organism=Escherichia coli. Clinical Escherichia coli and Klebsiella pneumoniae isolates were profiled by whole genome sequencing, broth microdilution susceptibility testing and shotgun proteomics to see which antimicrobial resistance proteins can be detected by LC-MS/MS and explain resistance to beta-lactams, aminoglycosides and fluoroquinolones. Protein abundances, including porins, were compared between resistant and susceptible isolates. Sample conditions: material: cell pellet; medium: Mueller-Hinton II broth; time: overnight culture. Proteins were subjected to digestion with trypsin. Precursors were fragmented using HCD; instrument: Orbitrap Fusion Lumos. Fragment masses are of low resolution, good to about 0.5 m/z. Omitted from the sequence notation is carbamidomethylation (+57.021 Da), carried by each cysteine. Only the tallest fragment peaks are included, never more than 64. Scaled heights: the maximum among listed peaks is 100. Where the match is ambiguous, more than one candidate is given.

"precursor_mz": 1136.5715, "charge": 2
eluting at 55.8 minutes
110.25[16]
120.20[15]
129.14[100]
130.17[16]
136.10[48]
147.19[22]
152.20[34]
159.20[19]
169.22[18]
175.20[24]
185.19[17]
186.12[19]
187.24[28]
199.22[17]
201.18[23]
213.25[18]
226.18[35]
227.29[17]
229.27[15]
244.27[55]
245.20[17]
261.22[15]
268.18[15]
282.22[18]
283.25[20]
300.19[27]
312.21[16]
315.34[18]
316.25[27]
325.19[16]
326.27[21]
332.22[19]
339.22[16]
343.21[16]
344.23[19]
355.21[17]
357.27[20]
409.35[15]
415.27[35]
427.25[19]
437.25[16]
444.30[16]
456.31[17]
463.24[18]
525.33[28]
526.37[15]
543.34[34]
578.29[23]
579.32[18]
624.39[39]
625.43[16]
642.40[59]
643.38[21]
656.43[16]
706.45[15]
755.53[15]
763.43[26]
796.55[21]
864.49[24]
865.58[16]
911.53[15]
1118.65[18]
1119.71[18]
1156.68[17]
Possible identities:
1. VSLDKVIETMYETGKDMNAK - strong, 90%
Modified residues: none
Protein match: L-serine dehydratase 1 (sdaA, P16095)
Taxon: Escherichia coli
Order not fixed by the main ion series: V1-S2, E8-M10, Y11-E12, N18-A19
Matched peaks:
| m/z | ion |
|---|---|
| 129.14 | y1-H2O |
| 136.10 | imm Y |
| 147.19 | y1 |
| 159.20 | a2 |
| 169.22 | b2-H2O |
| 187.24 | b2 |
| 201.18 | y2-NH3 |
| 282.22 | b3-H2O |
| 300.19 | b3 |
| 332.22 | y3 |
| 415.27 | b4 |
| 463.24 | y4 |
| 525.33 | b5-H2O |
| 543.34 | b5 |
| 578.29 | y5 |
| 624.39 | b6-H2O |
| 642.40 | b6 |
| 643.38 | b6 isotope |
| 706.45 | y6 |
| 755.53 | b7 |
| 763.43 | y7 |
| 864.49 | y8 |
| 1156.68 | y10 |